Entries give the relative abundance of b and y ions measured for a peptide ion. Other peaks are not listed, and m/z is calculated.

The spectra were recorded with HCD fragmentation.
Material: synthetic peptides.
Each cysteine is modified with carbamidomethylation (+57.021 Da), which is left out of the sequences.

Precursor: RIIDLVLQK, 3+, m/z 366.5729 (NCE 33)
147.113 → 54 y1
244.166 → 7 y4 2+
270.192 → 14 b2
275.171 → 11 y2
383.277 → 10 b3
388.255 → 19 y3
487.324 → 10 y4
498.303 → 100 b4
611.388 → 26 b5

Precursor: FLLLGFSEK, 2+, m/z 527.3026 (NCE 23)
147.113 → 2 y1
261.160 → 74 b2
276.155 → 1 y2
363.187 → 3 y3
374.244 → 31 b3
397.226 → 8 y7 2+
453.768 → 3 y8 2+
487.328 → 9 b4
510.256 → 4 y4
544.349 → 1 b5
567.277 → 40 y5
680.361 → 42 y6
691.418 → 1 b6
793.445 → 100 y7
906.529 → 7 y8

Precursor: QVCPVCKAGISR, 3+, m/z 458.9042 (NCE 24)
175.119 → 3 y1
228.134 → 6 b2
262.151 → 1 y2
316.198 → 3 y6 2+
375.235 → 2 y3
388.165 → 1 b3
396.213 → 12 y7 2+
432.257 → 13 y4
445.747 → 6 y8 2+
494.274 → 100 y9 2+
503.294 → 18 y5
557.281 → 1 b10 2+
574.289 → 73 y10 2+
623.823 → 4 y11 2+
791.419 → 9 y7

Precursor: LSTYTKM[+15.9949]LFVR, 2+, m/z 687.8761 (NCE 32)
175.119 → 100 y1
201.123 → 31 b2
274.187 → 19 y2
302.171 → 17 b3
421.256 → 18 y3
455.763 → 29 y7 2+
534.340 → 39 y4
537.294 → 46 y8 2+
566.282 → 18 b5
587.818 → 86 y9 2+
631.334 → 94 y10 2+
681.375 → 54 y5
809.470 → 41 y6
910.518 → 96 y7
1073.581 → 37 y8
1174.629 → 26 y9

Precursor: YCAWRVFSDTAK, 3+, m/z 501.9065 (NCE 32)
147.113 → 40 y1
218.150 → 18 y2
261.132 → 1 y5 2+
319.198 → 30 y3
324.101 → 16 b2
334.666 → 1 y6 2+
369.163 → 3 b5 2+
395.138 → 2 b3
418.697 → 1 b6 2+
434.225 → 3 y4
462.251 → 5 y8 2+
521.257 → 10 y5
555.291 → 19 y9 2+
590.809 → 100 y10 2+
593.261 → 1 b9 2+
668.325 → 6 y6
670.824 → 80 y11 2+
737.319 → 2 b5
767.393 → 4 y7
836.387 → 1 b6
923.495 → 1 y8
983.456 → 1 b7
1109.574 → 1 y9
1180.611 → 1 y10
1185.515 → 1 b9
1286.562 → 1 b10

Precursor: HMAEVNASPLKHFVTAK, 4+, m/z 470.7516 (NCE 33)
147.113 → 24 y1
218.150 → 16 y2
269.107 → 41 b2
319.198 → 21 y3
340.144 → 20 b3
341.652 → 5 b6 2+
347.547 → 17 y9 3+
351.700 → 5 y6 2+
376.557 → 2 y10 3+
377.171 → 5 b7 2+
415.748 → 7 y7 2+
418.266 → 13 y4
469.186 → 100 b4
471.273 → 14 y13 3+
472.290 → 7 y8 2+
520.816 → 66 y9 2+
564.332 → 19 y10 2+
565.334 → 22 y5
568.255 → 38 b5
599.851 → 9 y11 2+
656.872 → 7 y12 2+
682.298 → 31 b6
702.393 → 37 y6
753.335 → 8 b7
830.488 → 21 y7
943.572 → 8 y8
1040.625 → 9 y9
1127.657 → 2 y10